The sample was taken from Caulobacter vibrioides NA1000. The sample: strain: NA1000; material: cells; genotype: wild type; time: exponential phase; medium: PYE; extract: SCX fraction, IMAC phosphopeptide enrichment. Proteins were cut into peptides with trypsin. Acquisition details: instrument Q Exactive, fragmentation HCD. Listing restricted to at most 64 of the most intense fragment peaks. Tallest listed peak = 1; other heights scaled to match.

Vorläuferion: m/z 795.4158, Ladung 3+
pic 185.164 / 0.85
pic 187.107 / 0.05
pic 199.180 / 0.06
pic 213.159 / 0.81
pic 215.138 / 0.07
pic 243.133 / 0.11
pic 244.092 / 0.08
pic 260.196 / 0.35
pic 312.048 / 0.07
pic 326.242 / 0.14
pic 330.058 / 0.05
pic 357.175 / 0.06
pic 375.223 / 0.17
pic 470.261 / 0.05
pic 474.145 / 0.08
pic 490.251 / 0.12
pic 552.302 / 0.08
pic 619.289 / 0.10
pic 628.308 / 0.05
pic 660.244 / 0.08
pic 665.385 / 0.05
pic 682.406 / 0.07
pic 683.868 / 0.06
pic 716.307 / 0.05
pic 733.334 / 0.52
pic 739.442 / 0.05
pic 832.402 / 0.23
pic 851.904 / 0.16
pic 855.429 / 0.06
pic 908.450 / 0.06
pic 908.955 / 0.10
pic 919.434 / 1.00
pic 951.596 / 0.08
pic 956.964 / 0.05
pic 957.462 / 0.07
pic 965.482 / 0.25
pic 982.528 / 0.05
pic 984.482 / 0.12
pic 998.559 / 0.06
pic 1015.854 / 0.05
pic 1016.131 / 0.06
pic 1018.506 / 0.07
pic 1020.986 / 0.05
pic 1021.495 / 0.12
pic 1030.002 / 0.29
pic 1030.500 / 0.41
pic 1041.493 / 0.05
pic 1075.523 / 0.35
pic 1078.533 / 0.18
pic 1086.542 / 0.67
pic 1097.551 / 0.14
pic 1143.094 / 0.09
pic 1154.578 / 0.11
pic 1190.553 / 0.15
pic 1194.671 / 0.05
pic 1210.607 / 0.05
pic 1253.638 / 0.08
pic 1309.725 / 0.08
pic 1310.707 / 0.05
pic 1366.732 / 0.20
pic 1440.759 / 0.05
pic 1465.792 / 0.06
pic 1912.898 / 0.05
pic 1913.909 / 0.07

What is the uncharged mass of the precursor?
By the relation M = (m/z − 1.00728) × 3, M is 2383.226 Da.

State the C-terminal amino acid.
Lysine, symbol K.

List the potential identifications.
1. VLLENLLRNEDGVSVNEDDLK, probability 99%

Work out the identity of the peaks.
y8 919.434; a2 185.164; b2 213.159; y19++ 1086.542; y6 733.334; y18++ isotope 1030.500; y2 260.196; y10 1075.523; y18++ 1030.002; y17++ 965.482; y7 832.402; b12 1366.732; y3 375.223; y15++ 851.904; y11 1190.553; b3 326.242; y4 490.251; y18-NH3++ 1021.495; int. LE 243.133; y5 619.289; y16++ isotope 908.955; y20++ 1143.094; int. NEDD 474.145; b5-NH3 552.302; int. EN 244.092; b8 951.596; b11 1309.725; y17-NH3++ isotope 957.462; int. LE-CO 215.138; b6 682.406; y17-NH3 isotope 1913.909; y9 1018.506; int. LEN 357.175; b13 1465.792; y16++ 908.450; b12++ 683.868; y17-NH3 1912.898; b6-NH3 665.385; y18-H2O++ 1020.986; int. VS 187.107; b10 1194.671; y17-NH3++ 956.964; y6-NH3 716.307; int. LLEN 470.261

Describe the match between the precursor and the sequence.
The computed m/z is 795.4150; the error is therefore +1.0 ppm.